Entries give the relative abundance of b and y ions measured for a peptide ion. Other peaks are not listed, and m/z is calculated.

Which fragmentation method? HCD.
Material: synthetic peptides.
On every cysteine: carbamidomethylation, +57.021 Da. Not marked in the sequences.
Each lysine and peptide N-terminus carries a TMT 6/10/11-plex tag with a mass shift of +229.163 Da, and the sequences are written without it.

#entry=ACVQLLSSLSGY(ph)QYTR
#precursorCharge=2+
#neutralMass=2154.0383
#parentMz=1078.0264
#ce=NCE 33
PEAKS
175.119:0.750 <y1>
276.167:0.150 <y2>
301.207:0.660 <b1>
439.230:0.160 <y3>
461.238:0.690 <b2>
560.306:0.530 <b3>
688.365:1.000 <b4>
801.449:0.970 <b5>
867.340:0.230 <y6>
914.533:0.930 <b6>
954.372:0.450 <y7>
1001.565:0.550 <b7>
1067.456:0.180 <y8>
1088.597:0.140 <b8>
1154.488:0.360 <y9>
1201.681:0.120 <b9>
1241.520:0.660 <y10>
1288.713:0.140 <b10>
1354.604:0.480 <y11>
1467.688:0.290 <y12>
1694.815:0.110 <y14>
1854.846:0.100 <y15>

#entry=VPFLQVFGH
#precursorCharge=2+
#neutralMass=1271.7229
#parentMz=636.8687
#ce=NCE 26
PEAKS
156.077:1.000 <y1>
213.098:0.560 <y2>
329.239:0.660 <b1>
360.167:0.480 <y3>
459.235:0.140 <y4>
686.444:0.220 <b4>
814.502:0.450 <b5>
913.571:0.460 <b6>
944.499:0.230 <y8>
1060.639:0.280 <b7>
1117.661:0.470 <b8>

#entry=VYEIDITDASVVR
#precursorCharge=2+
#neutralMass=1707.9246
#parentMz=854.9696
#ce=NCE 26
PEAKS
329.239:0.667 <b1>
531.325:1.000 <y5>
621.345:0.667 <b3>
849.456:0.667 <b5>
860.484:0.667 <y8>
1178.614:1.000 <b8>
1380.701:0.667 <y12>

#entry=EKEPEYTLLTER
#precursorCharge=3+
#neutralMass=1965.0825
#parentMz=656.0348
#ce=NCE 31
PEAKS
175.119:0.476 <y1>
304.162:0.024 <y2>
358.739:0.061 <b2^2>
359.213:0.061 <b1>
405.209:0.024 <y3>
423.260:1.000 <b3^2>
471.787:0.037 <b4^2>
518.293:0.085 <y4>
536.308:0.512 <b5^2>
561.295:0.037 <y9^2>
617.840:0.281 <b6^2>
631.377:0.061 <y5>
668.363:0.427 <b7^2>
724.906:0.585 <b8^2>
732.425:0.134 <y6>
781.448:0.439 <b9^2>
804.446:0.171 <y11^2>
831.971:0.146 <b10^2>
845.513:0.061 <b3>
895.488:0.207 <y7>
896.493:0.366 <b11^2>
1121.584:0.500 <y9>
1250.626:0.024 <y10>

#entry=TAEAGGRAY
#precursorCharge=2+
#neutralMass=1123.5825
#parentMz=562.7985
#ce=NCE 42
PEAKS
182.081:0.530 <y1>
253.118:0.190 <y2>
331.218:0.340 <b1>
402.255:0.300 <b2>
409.219:0.050 <y3>
436.743:0.480 <b7^2>
466.241:0.050 <y4>
472.262:0.080 <b8^2>
523.262:0.150 <y5>
531.298:1.000 <b3>
594.299:0.800 <y6>
602.335:0.490 <b4>
659.356:0.490 <b5>
716.378:0.520 <b6>
723.342:0.240 <y7>
794.379:0.540 <y8>